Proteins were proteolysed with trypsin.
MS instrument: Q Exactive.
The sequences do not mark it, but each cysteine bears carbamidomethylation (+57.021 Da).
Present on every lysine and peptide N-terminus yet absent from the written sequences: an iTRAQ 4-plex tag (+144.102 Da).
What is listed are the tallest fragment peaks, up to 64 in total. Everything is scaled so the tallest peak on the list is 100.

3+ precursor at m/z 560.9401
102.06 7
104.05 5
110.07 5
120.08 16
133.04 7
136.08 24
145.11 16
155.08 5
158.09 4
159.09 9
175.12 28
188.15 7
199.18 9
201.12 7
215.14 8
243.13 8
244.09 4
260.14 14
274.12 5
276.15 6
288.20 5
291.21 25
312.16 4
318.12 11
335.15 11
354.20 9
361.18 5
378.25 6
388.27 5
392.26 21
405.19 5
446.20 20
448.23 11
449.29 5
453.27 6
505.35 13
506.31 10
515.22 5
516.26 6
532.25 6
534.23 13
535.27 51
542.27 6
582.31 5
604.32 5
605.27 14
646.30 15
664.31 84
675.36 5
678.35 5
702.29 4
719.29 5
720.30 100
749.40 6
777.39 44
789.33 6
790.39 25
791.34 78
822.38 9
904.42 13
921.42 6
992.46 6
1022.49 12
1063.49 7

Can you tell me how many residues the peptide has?
Length: 13 residues.

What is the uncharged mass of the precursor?
The calculation (m/z − 1.00728) × 3 returns 1679.798 Da.

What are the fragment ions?
175.12 is y1, 335.15 is y2, 448.23 is y3, 535.27 is y4, 664.31 is y5, 777.39 is y6, 276.15 is b1, 405.19 is b2, 534.23 is b3, 605.27 is b4, 720.30 is b5, 791.34 is b6, 904.42 is b7, 158.09 is y1-NH3, 318.12 is y2-NH3, 646.30 is y5-H2O, 702.29 is b5-H2O, 201.12 is int SL, 215.14 is int IE-CO, 243.13 is int IE, 274.12 is int LC, 102.06 is imm. E, 104.05 is imm. M, 133.04 is imm. C(cam), 145.11 is cleaved tag

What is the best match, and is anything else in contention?
MEEADALIESLCR
Chance of being right: 99%